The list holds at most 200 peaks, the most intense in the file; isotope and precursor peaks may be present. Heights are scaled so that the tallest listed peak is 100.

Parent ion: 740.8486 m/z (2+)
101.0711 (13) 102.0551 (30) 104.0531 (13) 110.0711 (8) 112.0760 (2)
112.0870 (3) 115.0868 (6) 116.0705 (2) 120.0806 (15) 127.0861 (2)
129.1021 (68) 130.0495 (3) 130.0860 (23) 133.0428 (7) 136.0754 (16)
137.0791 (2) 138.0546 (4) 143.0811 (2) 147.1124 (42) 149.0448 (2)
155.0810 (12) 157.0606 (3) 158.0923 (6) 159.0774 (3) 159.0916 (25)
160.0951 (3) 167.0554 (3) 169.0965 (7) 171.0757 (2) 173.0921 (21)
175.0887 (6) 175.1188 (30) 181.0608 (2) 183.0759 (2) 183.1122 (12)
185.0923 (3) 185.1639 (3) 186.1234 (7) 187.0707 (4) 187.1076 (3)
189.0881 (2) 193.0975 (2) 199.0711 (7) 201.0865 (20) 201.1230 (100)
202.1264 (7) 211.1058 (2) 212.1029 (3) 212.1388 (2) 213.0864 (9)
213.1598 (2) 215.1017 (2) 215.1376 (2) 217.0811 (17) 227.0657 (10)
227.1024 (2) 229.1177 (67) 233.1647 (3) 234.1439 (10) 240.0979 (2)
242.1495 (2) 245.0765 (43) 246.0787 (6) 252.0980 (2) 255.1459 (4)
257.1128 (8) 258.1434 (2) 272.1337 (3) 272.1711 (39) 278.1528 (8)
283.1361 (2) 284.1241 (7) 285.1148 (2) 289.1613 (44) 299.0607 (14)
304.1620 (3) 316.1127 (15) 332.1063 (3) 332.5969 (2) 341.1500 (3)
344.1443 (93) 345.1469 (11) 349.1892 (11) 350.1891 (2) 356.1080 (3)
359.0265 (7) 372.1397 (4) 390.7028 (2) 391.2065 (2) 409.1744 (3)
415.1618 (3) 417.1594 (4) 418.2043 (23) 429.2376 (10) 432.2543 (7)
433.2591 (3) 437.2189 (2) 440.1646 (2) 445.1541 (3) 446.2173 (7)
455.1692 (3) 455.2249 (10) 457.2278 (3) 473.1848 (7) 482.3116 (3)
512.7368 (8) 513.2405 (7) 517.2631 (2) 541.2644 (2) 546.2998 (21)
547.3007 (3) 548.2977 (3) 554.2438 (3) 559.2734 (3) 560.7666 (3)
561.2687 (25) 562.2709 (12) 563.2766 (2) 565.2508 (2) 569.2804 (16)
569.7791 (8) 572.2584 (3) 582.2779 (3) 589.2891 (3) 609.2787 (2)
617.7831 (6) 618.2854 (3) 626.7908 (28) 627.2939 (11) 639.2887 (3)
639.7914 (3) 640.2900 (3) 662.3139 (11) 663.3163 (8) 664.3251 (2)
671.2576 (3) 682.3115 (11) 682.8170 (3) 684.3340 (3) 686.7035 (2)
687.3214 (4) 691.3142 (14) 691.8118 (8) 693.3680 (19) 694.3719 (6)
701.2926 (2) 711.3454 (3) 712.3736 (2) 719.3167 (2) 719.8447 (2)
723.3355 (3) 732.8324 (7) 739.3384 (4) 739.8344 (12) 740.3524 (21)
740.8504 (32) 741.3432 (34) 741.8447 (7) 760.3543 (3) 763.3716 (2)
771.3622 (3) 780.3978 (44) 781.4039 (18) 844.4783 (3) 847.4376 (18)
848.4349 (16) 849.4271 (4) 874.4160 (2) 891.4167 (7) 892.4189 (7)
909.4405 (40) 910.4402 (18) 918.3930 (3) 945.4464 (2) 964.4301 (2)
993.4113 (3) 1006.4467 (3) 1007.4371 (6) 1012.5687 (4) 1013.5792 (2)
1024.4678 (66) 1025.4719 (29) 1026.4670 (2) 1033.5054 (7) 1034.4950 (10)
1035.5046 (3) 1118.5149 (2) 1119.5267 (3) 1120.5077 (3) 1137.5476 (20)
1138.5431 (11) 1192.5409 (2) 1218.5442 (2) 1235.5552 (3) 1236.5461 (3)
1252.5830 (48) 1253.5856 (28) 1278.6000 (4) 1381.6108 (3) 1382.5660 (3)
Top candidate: VEDLDESFKENR
ID confidence: 99%
Mass error: -1.0 ppm; Matched intensity: 56%; Backbone bonds with an ion: 11 of 11; Measured neutral mass: 1479.683 Da; Stretches of unproven order: none
Fragment annotation: 175.12 = y1; 289.16 = y2; 418.20 = y3; 546.30 = y4; 693.37 = y5; 780.40 = y6; 390.70 = y6^2+; 909.44 = y7; 455.22 = y7^2+; 1024.47 = y8; 512.74 = y8^2+; 1137.55 = y9; 569.28 = y9^2+; 1252.58 = y10; 626.79 = y10^2+; 1381.61 = y11; 691.31 = y11^2+; 229.12 = b2; 344.14 = b3; 457.23 = b4; 572.26 = b5; 701.29 = b6; 1192.54 = b10; 158.09 = y1-NH3; 272.13 = y2-NH3; 763.37 = y6-NH3; 892.42 = y7-NH3; 446.22 = y7-H2O^2+; 1006.45 = y8-H2O; 1007.44 = y8-NH3; 560.77 = y9-NH3^2+; 1235.56 = y10-NH3; 617.78 = y10-H2O^2+; 682.31 = y11-H2O^2+; 211.11 = b2-H2O; 554.24 = b5-H2O; 201.12 = a2; 740.85 = precursor^2+; 189.09 = int. ES-CO; 199.07 = int. ES-H2O; 217.08 = int. ES; 227.07 = int. ED-H2O; 245.08 = int. ED; 258.14 = int. KE; 332.11 = int. DES; 473.18 = int. EDLD; 102.06 = imm E; 112.09 = imm R-NH3; 120.08 = imm F; 202.13 = a2 isotope; 246.08 = int. ED isotope; 345.15 = b3 isotope; 513.24 = y8^2+ isotope; 547.30 = y4 isotope; 569.78 = y9^2+ isotope; 618.29 = y10-H2O^2+ isotope; 627.29 = y10^2+ isotope; 682.82 = y11-H2O^2+ isotope; 691.81 = y11^2+ isotope; 694.37 = y5 isotope; 781.40 = y6 isotope; 910.44 = y7 isotope; 1025.47 = y8 isotope; 1026.47 = y8 2nd isotope; 1138.54 = y9 isotope; 1253.59 = y10 isotope
Further peaks fit a co-eluting peptide: AEDEWGKTPDAMK [z=2] - 147.11 = y1; 201.09 = b2; 278.15 = y2; 316.11 = b3; 349.19 = y3; 445.15 = b4; 561.27 = y5; 662.31 = y6; 847.44 = y8; 1033.51 = y9

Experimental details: The material is from Homo sapiens. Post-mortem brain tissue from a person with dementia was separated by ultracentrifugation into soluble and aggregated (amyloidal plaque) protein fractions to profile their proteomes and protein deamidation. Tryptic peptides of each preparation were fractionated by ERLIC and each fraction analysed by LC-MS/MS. Sample conditions: run type: fraction series; material: post-mortem brain tissue; clinical group: dementia; fraction: ERLIC fraction 11. Fragmentation by HCD.